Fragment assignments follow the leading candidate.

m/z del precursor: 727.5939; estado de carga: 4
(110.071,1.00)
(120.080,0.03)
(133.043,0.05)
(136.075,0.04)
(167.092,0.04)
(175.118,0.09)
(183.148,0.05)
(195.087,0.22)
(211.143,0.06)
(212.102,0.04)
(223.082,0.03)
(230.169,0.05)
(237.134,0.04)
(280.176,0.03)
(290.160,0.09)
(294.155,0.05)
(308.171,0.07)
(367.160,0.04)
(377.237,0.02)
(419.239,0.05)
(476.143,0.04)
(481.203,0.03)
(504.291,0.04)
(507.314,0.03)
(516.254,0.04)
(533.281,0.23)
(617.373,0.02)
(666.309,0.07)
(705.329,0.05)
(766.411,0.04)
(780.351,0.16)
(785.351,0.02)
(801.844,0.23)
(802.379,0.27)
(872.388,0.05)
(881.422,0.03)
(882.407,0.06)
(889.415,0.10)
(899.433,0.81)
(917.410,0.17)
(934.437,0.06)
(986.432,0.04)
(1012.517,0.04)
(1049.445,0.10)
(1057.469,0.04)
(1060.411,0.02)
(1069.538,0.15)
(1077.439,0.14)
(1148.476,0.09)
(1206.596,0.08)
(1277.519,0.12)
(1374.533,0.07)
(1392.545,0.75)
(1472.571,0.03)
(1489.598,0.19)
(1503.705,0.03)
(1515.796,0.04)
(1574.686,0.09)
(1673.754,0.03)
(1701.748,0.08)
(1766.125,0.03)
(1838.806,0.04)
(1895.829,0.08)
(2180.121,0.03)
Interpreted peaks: 110.071 [H immonium] | 899.433 [y8] | 1392.545 [b9] | 802.379 [y7] | 533.281 [y4] | 801.844 [b11^2+] | 195.087 [internal HG] | 1489.598 [b10] | 917.410 [b5] | 780.351 [b4] | 1069.538 [y10] | 1077.439 [b6] | 1277.519 [b8] | 889.415 [a5] | 1049.445 [a6] | 175.118 [y1] | 1148.476 [b7] | 1206.596 [y11] | 1895.829 [b14] | 1701.748 [b12] | 666.309 [b3] | 308.171 [internal HGL] | 1374.533 [b9-H2O] | 882.407 [y8-NH3] | 211.143 [internal PL] | 183.148 [internal PL-CO] | 230.169 [cleaved tag] | 705.329 [y6] | 294.155 [internal VHG] | 419.239 [y3] | 133.043 [C(cam) immonium] | 367.160 [internal PPGD] | 1012.517 [y9] | 504.291 [internal PLVHG] | 212.102 [internal NP] | 1515.796 [y14] | 1838.806 [b13] | 167.092 [internal HG-CO] | 237.134 [internal VH] | 476.143 [internal C(+57.02)AED] | 516.254 [y4-NH3] | 1673.754 [a12] | 481.203 [internal PPGDN] | 881.422 [y8-H2O] | 120.080 [F immonium] | 1472.571 [b10-NH3] | 617.373 [internal PLVHGL] | 785.351 [y7-NH3] | 377.237 [b1] | 1060.411 [b6-NH3]
First choice: (+229.16)-FC(+57.02)ENHC(+57.02)AEDPLVHGLPPGDNPFR 99%
Modified residues: a TMT 6/10/11-plex tag on the N-terminus, carbamidomethylation on C2 and carbamidomethylation on C6; Molecular formula: C124[13C]4H188N35[15N]O38S2; Source protein: Guanine nucleotide-binding protein subunit gamma (NEMVEDRAFT_v1g212694, A7SI97); Protein's organism: Nematostella vectensis

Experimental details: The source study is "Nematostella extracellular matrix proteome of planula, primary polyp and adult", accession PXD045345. Sample from Nematostella vectensis. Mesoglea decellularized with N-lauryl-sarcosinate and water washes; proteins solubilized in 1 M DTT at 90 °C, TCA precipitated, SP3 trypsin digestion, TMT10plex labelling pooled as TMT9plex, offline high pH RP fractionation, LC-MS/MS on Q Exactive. enzyme=trypsin. Acquisition was done on Q Exactive.